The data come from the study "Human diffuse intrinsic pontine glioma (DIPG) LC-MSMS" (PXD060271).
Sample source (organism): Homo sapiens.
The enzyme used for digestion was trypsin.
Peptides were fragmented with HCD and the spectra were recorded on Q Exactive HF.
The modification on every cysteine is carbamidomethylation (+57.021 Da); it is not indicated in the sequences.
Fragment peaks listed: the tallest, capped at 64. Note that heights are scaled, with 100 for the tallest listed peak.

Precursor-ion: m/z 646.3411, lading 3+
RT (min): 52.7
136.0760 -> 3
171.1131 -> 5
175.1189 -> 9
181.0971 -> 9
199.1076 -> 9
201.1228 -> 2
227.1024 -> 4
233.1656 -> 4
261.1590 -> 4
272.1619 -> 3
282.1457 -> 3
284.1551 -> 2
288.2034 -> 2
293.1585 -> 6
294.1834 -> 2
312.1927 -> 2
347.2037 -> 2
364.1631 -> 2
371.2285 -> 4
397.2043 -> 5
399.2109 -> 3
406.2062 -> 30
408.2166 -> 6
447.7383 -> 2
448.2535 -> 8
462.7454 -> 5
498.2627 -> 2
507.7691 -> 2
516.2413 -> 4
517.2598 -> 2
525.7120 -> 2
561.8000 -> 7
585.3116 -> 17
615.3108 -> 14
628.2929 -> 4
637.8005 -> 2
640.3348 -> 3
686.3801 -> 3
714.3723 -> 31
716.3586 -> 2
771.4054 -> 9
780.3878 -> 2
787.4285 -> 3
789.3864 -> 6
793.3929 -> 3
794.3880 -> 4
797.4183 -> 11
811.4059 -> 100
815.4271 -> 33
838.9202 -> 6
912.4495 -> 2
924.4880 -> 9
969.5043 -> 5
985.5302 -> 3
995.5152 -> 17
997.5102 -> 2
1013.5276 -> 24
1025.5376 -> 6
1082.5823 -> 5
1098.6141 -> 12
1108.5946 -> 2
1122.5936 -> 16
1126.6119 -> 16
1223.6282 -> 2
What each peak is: {"171.11": "int TP-CO", "175.12": "y1", "181.10": "int TP-H2O", "199.11": "int TP", "201.12": "int VT", "227.10": "int PE", "284.16": "y5-H2O²⁺", "293.16": "y5²⁺", "294.18": "int PTL-H2O", "312.19": "int PTL", "347.20": "y3", "364.16": "int PEH", "397.20": "y7-H2O²⁺", "399.21": "b7-H2O²⁺", "406.21": "y7²⁺", "408.22": "b7²⁺", "447.74": "b8-H2O²⁺", "448.25": "y4", "462.75": "y8²⁺", "498.26": "b9-H2O²⁺", "516.24": "b4", "561.80": "y10²⁺", "585.31": "y5", "615.31": "b5", "640.33": "precursor-H2O³⁺", "686.38": "a6", "714.37": "b6", "787.43": "a7", "793.39": "y7-H2O", "797.42": "b7-H2O", "811.41": "y7", "815.43": "b7", "924.49": "y8", "985.53": "a9", "995.52": "b9-H2O", "1013.53": "b9", "1025.54": "y9", "1098.61": "a10", "1108.59": "b10-H2O", "1122.59": "y10", "1126.61": "b10", "1223.63": "y11"}
Candidate: TREEVVTPTLPEHTATR, very high
PTMs: none; Chemical formula: C82H137N25O29; Theoretical neutral mass: 1936.0014 Da; Share of listed intensity explained: 85%; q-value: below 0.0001; Protein match: Isoform 3 of NTF2-related export protein 2 (NXT2, Q9NPJ8-3); Measured neutral mass: 1936.001 Da